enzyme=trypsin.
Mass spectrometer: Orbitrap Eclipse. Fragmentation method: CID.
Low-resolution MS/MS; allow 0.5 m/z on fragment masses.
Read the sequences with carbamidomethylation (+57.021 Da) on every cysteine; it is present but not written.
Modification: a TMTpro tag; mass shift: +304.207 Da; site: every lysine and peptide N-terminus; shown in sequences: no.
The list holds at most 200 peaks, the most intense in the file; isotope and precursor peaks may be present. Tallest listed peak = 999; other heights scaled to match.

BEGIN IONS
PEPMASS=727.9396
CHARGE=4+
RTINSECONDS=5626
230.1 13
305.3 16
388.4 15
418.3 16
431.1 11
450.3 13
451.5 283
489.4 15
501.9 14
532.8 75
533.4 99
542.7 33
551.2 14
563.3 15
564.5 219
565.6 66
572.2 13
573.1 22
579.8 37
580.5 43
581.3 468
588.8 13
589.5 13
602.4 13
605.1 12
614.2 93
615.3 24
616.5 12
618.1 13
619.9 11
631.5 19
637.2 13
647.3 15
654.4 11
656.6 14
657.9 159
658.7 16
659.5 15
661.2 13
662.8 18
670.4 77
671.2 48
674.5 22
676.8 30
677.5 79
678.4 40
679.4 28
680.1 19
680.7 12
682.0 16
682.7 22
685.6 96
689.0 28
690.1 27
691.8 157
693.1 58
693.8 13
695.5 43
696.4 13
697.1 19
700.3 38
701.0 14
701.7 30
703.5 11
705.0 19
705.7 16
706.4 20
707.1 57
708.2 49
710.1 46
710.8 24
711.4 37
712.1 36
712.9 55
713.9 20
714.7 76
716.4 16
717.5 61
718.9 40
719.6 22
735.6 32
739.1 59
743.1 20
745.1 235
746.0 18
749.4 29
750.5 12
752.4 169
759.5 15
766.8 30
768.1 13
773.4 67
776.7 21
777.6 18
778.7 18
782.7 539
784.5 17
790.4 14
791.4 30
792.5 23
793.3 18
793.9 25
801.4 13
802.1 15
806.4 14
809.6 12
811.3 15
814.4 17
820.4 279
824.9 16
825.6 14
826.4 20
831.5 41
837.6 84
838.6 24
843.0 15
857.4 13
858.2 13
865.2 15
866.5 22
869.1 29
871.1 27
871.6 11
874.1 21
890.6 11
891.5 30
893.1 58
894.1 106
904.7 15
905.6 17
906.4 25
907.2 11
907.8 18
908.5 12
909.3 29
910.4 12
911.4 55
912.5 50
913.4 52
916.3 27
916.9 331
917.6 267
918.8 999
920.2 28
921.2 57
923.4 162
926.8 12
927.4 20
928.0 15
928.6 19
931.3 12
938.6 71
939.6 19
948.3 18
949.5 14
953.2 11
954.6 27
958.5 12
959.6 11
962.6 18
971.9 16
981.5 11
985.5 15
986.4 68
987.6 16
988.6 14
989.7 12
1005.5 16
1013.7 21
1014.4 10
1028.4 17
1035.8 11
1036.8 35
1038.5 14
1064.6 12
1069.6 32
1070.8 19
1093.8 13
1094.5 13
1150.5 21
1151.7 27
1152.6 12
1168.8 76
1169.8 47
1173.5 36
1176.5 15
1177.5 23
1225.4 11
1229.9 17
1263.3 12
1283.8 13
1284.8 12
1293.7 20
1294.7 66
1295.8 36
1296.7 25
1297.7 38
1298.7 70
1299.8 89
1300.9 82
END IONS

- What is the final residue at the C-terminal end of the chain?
  Residue: lysine (K).

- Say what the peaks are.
  y1 451.5, y2 564.5, y4 837.6, y5 938.6, y6 1069.6, y7 1168.8, y9++ 707.1, y10++ 923.4, b7+++ 581.3, b8+++ 614.2, b9+++ 657.9, b10+++ 691.8, b11+++ 745.1, b12+++ 782.7, b13+++ 820.4, y2 isotope 565.6, y4 isotope 838.6, y5 isotope 939.6, y6 isotope 1070.8, y7 isotope 1169.8

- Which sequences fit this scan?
  LKVDKEDVMTCLIK
Posterior probability: 99%

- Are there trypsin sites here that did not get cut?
  The chain stayed uncut after K2 and K5, which makes 2.

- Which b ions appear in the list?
  b7, b8, b9, b10, b11, b12 and b13.

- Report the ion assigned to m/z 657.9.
  The annotation at m/z 657.9 is b9+++, which stands for the first 9 residues (LKVDKEDVM), charge 3+.